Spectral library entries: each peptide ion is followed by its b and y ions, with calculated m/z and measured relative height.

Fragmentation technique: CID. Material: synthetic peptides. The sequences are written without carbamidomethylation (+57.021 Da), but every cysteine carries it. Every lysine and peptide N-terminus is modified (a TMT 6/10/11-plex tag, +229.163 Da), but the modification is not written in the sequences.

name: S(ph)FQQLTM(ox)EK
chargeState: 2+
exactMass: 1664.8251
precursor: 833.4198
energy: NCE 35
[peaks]
• mass = 800.354 | abundance = 100 | annotation = b4
• mass = 753.401 | abundance = 47 | annotation = y4
• mass = 376.276 | abundance = 33 | annotation = y1
• mass = 1269.671 | abundance = 32 | annotation = y8
• mass = 866.485 | abundance = 25 | annotation = y5
• mass = 913.438 | abundance = 25 | annotation = b5
• mass = 672.296 | abundance = 20 | annotation = b3
• mass = 994.544 | abundance = 20 | annotation = y6
• mass = 397.169 | abundance = 16 | annotation = b1
• mass = 505.318 | abundance = 14 | annotation = y2
• mass = 652.354 | abundance = 13 | annotation = y3
• mass = 1122.603 | abundance = 13 | annotation = y7
• mass = 1290.564 | abundance = 13 | annotation = b8
• mass = 561.805 | abundance = 5 | annotation = y7 2+
• mass = 1161.521 | abundance = 3 | annotation = b7
• mass = 377.204 | abundance = 2 | annotation = y4 2+
• mass = 544.237 | abundance = 2 | annotation = b2
• mass = 1014.486 | abundance = 2 | annotation = b6

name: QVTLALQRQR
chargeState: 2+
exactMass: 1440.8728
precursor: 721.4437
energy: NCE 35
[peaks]
• mass = 700.421 | abundance = 100 | annotation = y5
• mass = 671.429 | abundance = 29 | annotation = b4
• mass = 634.388 | abundance = 27 | annotation = b9 2+
• mass = 358.229 | abundance = 21 | annotation = b1
• mass = 1267.768 | abundance = 21 | annotation = b9
• mass = 570.359 | abundance = 19 | annotation = b8 2+
• mass = 457.297 | abundance = 13 | annotation = b2
• mass = 742.466 | abundance = 13 | annotation = b5
• mass = 1139.710 | abundance = 12 | annotation = b8
• mass = 558.345 | abundance = 10 | annotation = b3
• mass = 855.550 | abundance = 9 | annotation = b6
• mass = 985.590 | abundance = 9 | annotation = y8
• mass = 303.178 | abundance = 8 | annotation = y2
• mass = 983.609 | abundance = 8 | annotation = b7
• mass = 1084.659 | abundance = 6 | annotation = y9
• mass = 542.833 | abundance = 5 | annotation = y9 2+
• mass = 587.337 | abundance = 5 | annotation = y4
• mass = 771.458 | abundance = 5 | annotation = y6
• mass = 884.542 | abundance = 5 | annotation = y7
• mass = 459.279 | abundance = 3 | annotation = y3
• mass = 386.233 | abundance = 1 | annotation = y6 2+

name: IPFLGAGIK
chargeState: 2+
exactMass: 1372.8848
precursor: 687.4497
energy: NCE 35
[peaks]
• mass = 1031.645 | abundance = 100 | annotation = y8
• mass = 343.254 | abundance = 33 | annotation = b1
• mass = 787.524 | abundance = 20 | annotation = y6
• mass = 587.375 | abundance = 14 | annotation = b3
• mass = 674.440 | abundance = 14 | annotation = y5
• mass = 376.276 | abundance = 8 | annotation = y1
• mass = 516.326 | abundance = 8 | annotation = y8 2+
• mass = 546.381 | abundance = 8 | annotation = y3
• mass = 489.360 | abundance = 6 | annotation = y2
• mass = 885.540 | abundance = 6 | annotation = b7
• mass = 700.460 | abundance = 5 | annotation = b4
• mass = 617.418 | abundance = 3 | annotation = y4
• mass = 828.518 | abundance = 3 | annotation = b6
• mass = 998.624 | abundance = 3 | annotation = b8
• mass = 757.481 | abundance = 2 | annotation = b5
• mass = 934.592 | abundance = 2 | annotation = y7

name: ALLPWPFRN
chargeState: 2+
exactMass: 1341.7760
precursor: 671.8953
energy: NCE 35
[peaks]
• mass = 816.415 | abundance = 100 | annotation = y6
• mass = 527.375 | abundance = 98 | annotation = b3
• mass = 414.291 | abundance = 65 | annotation = b2
• mass = 605.869 | abundance = 60 | annotation = b8 2+
• mass = 810.508 | abundance = 53 | annotation = b5
• mass = 301.207 | abundance = 30 | annotation = b1
• mass = 929.499 | abundance = 28 | annotation = y7
• mass = 533.283 | abundance = 23 | annotation = y4
• mass = 1042.583 | abundance = 19 | annotation = y8
• mass = 624.428 | abundance = 9 | annotation = b4
• mass = 1054.629 | abundance = 7 | annotation = b7
• mass = 719.362 | abundance = 5 | annotation = y5

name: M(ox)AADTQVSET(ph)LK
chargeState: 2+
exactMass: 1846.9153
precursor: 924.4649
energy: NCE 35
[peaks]
• mass = 489.360 | abundance = 100 | annotation = y2
• mass = 1214.623 | abundance = 70 | annotation = y8
• mass = 376.276 | abundance = 67 | annotation = y1
• mass = 634.307 | abundance = 66 | annotation = b4
• mass = 962.481 | abundance = 36 | annotation = b7
• mass = 886.448 | abundance = 32 | annotation = y5
• mass = 1178.556 | abundance = 26 | annotation = b9
• mass = 863.413 | abundance = 25 | annotation = b6
• mass = 985.517 | abundance = 24 | annotation = y6
• mass = 799.416 | abundance = 17 | annotation = y4
• mass = 377.206 | abundance = 16 | annotation = b1
• mass = 1472.654 | abundance = 16 | annotation = b11
• mass = 1471.724 | abundance = 14 | annotation = y11
• mass = 735.354 | abundance = 13 | annotation = b5
• mass = 1049.513 | abundance = 12 | annotation = b8
• mass = 1329.650 | abundance = 12 | annotation = y9
• mass = 670.374 | abundance = 11 | annotation = y3
• mass = 519.280 | abundance = 8 | annotation = b3
• mass = 1400.687 | abundance = 7 | annotation = y10
• mass = 448.243 | abundance = 6 | annotation = b2
• mass = 557.291 | abundance = 4 | annotation = y7 2+
• mass = 607.815 | abundance = 2 | annotation = y8 2+
• mass = 665.329 | abundance = 2 | annotation = y9 2+
• mass = 1359.570 | abundance = 2 | annotation = b10

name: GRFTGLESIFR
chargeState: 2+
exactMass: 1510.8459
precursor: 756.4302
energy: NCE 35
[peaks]
• mass = 748.430 | abundance = 100 | annotation = b5
• mass = 522.303 | abundance = 37 | annotation = y4
• mass = 990.557 | abundance = 26 | annotation = b7
• mass = 669.374 | abundance = 20 | annotation = b10 2+
• mass = 539.298 | abundance = 15 | annotation = b8 2+
• mass = 1337.741 | abundance = 14 | annotation = b10
• mass = 1069.568 | abundance = 12 | annotation = y9
• mass = 595.840 | abundance = 8 | annotation = b9 2+
• mass = 613.338 | abundance = 6 | annotation = y10 2+
• mass = 443.293 | abundance = 5 | annotation = b2
• mass = 495.782 | abundance = 5 | annotation = b7 2+
• mass = 861.514 | abundance = 5 | annotation = b6
• mass = 922.499 | abundance = 5 | annotation = y8
• mass = 1190.673 | abundance = 5 | annotation = b9
• mass = 821.452 | abundance = 4 | annotation = y7
• mass = 1077.589 | abundance = 4 | annotation = b8
• mass = 691.409 | abundance = 3 | annotation = b4
• mass = 287.192 | abundance = 2 | annotation = b1
• mass = 322.187 | abundance = 2 | annotation = y2
• mass = 431.261 | abundance = 2 | annotation = b6 2+
• mass = 651.346 | abundance = 2 | annotation = y5
• mass = 435.271 | abundance = 1 | annotation = y3
• mass = 590.361 | abundance = 1 | annotation = b3

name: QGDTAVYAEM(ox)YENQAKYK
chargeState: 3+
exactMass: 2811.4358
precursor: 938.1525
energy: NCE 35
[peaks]
• mass = 530.277 | abundance = 100 | annotation = b3
• mass = 1142.090 | abundance = 86 | annotation = y15 2+
• mass = 801.430 | abundance = 66 | annotation = b6
• mass = 605.371 | abundance = 57 | annotation = y6 2+
• mass = 896.597 | abundance = 41 | annotation = y3
• mass = 539.339 | abundance = 39 | annotation = y2
• mass = 751.424 | abundance = 39 | annotation = y8 2+
• mass = 702.362 | abundance = 34 | annotation = b5
• mass = 1137.559 | abundance = 34 | annotation = b16 2+
• mass = 1164.573 | abundance = 34 | annotation = b9
• mass = 1209.736 | abundance = 34 | annotation = y6
• mass = 376.276 | abundance = 30 | annotation = y1
• mass = 964.494 | abundance = 30 | annotation = b7
• mass = 1228.114 | abundance = 30 | annotation = y17 2+
• mass = 889.463 | abundance = 27 | annotation = y10 2+
• mass = 967.634 | abundance = 25 | annotation = y4
• mass = 1006.514 | abundance = 25 | annotation = y12 2+
• mass = 669.893 | abundance = 23 | annotation = y7 2+
• mass = 824.942 | abundance = 23 | annotation = y9 2+
• mass = 1035.531 | abundance = 23 | annotation = b8
• mass = 1219.091 | abundance = 23 | annotation = b17 2+
• mass = 631.325 | abundance = 18 | annotation = b4
• mass = 1091.566 | abundance = 16 | annotation = y14 2+
• mass = 358.229 | abundance = 11 | annotation = b1
• mass = 448.802 | abundance = 11 | annotation = y3 2+
• mass = 1095.693 | abundance = 11 | annotation = y5
• mass = 1338.778 | abundance = 11 | annotation = y7
• mass = 1501.842 | abundance = 11 | annotation = y8
• mass = 1717.758 | abundance = 11 | annotation = b13
• mass = 484.321 | abundance = 9 | annotation = y4 2+
• mass = 548.350 | abundance = 9 | annotation = y5 2+
• mass = 1056.048 | abundance = 9 | annotation = y13 2+
• mass = 1311.609 | abundance = 9 | annotation = b10
• mass = 1199.604 | abundance = 7 | annotation = y16 2+
• mass = 415.250 | abundance = 5 | annotation = b2
• mass = 924.982 | abundance = 5 | annotation = y11 2+
• mass = 1603.715 | abundance = 5 | annotation = b12
• mass = 1474.672 | abundance = 2 | annotation = b11

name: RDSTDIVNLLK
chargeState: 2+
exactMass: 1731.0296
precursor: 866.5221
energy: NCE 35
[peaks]
• mass = 804.405 | abundance = 100 | annotation = b5
• mass = 928.639 | abundance = 97 | annotation = y6
• mass = 1356.768 | abundance = 25 | annotation = b10
• mass = 815.555 | abundance = 22 | annotation = y5
• mass = 1231.746 | abundance = 20 | annotation = y9
• mass = 1346.773 | abundance = 18 | annotation = y10
• mass = 376.276 | abundance = 17 | annotation = y1
• mass = 489.360 | abundance = 17 | annotation = y2
• mass = 501.298 | abundance = 13 | annotation = b2
• mass = 678.888 | abundance = 11 | annotation = b10 2+
• mass = 716.487 | abundance = 10 | annotation = y4
• mass = 602.444 | abundance = 9 | annotation = y3
• mass = 1243.684 | abundance = 9 | annotation = b9
• mass = 386.271 | abundance = 8 | annotation = b1
• mass = 622.346 | abundance = 8 | annotation = b9 2+
• mass = 1016.557 | abundance = 8 | annotation = b7
• mass = 917.489 | abundance = 6 | annotation = b6
• mass = 1130.600 | abundance = 6 | annotation = b8
• mass = 565.804 | abundance = 4 | annotation = b8 2+
• mass = 1043.666 | abundance = 4 | annotation = y7
• mass = 689.378 | abundance = 3 | annotation = b4
• mass = 402.706 | abundance = 2 | annotation = b5 2+
• mass = 459.248 | abundance = 2 | annotation = b6 2+
• mass = 572.861 | abundance = 2 | annotation = y8 2+
• mass = 588.330 | abundance = 2 | annotation = b3
• mass = 1144.714 | abundance = 2 | annotation = y8
• mass = 673.890 | abundance = 1 | annotation = y10 2+

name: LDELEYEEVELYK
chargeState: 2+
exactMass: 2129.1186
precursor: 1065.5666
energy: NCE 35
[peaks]
• mass = 829.450 | abundance = 100 | annotation = b5
• mass = 1301.683 | abundance = 70 | annotation = y8
• mass = 458.281 | abundance = 61 | annotation = b2
• mass = 1250.599 | abundance = 60 | annotation = b8
• mass = 1478.710 | abundance = 58 | annotation = b10
• mass = 652.423 | abundance = 57 | annotation = y3
• mass = 781.466 | abundance = 49 | annotation = y4
• mass = 992.514 | abundance = 47 | annotation = b6
• mass = 1121.556 | abundance = 45 | annotation = b7
• mass = 700.408 | abundance = 42 | annotation = b4
• mass = 1009.577 | abundance = 41 | annotation = y6
• mass = 587.324 | abundance = 40 | annotation = b3
• mass = 880.534 | abundance = 40 | annotation = y5
• mass = 1349.667 | abundance = 40 | annotation = b9
• mass = 539.339 | abundance = 38 | annotation = y2
• mass = 1672.852 | abundance = 38 | annotation = y11
• mass = 1138.619 | abundance = 35 | annotation = y7
• mass = 1591.794 | abundance = 35 | annotation = b11
• mass = 1543.809 | abundance = 26 | annotation = y10
• mass = 1430.725 | abundance = 24 | annotation = y9
• mass = 376.276 | abundance = 22 | annotation = y1
• mass = 1787.879 | abundance = 15 | annotation = y12
• mass = 1754.857 | abundance = 7 | annotation = b12
• mass = 343.254 | abundance = 5 | annotation = b1
• mass = 651.345 | abundance = 3 | annotation = y8 2+
• mass = 836.930 | abundance = 2 | annotation = y11 2+